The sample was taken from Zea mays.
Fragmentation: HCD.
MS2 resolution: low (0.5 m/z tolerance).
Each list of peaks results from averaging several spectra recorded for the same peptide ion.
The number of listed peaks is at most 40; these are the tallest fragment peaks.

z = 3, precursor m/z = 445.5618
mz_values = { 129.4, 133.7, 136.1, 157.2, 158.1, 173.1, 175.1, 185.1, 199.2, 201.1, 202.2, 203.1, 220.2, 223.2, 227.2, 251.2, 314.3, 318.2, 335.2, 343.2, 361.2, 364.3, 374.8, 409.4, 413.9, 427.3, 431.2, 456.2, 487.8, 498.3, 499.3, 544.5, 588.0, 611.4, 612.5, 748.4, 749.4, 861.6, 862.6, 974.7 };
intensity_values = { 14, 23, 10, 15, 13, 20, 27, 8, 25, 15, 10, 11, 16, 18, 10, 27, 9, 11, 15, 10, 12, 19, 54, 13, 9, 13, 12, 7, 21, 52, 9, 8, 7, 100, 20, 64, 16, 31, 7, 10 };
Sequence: C[Carbamidomethyl]SLLLHLYC[Carbamidomethyl]R
Chance of being right: 0.99
PTMs: carbamidomethylation on C1 and carbamidomethylation on C9 | Chemical formula: C58H95N17O15S2 | Calculated monoisotopic mass: 1333.6635 Da | Intensity explained: 68% | Backbone bonds with an ion: 9 of 9 | Order not fixed by the main ion series: none
Fragment assignments:
| m/z | ion |
|---|---|
| 136.1 | Imm-Y |
| 157.2 | y1-H2O |
| 175.1 | y1 |
| 220.2 | a2 |
| 318.2 | y2-NH3 |
| 335.2 | y2 |
| 343.2 | b3-H2O |
| 361.2 | b3 |
| 374.8 | y5 2+ |
| 431.2 | y6 2+ |
| 456.2 | b4-H2O |
| 487.8 | y7 2+ |
| 498.3 | y3 |
| 499.3 | y3 iso1 |
| 544.5 | y8 2+ |
| 588.0 | y9 2+ |
| 611.4 | y4 |
| 612.5 | y4 iso1 |
| 748.4 | y5 |
| 749.4 | y5 iso1 |
| 861.6 | y6 |
| 862.6 | y6 iso1 |
| 974.7 | y7 |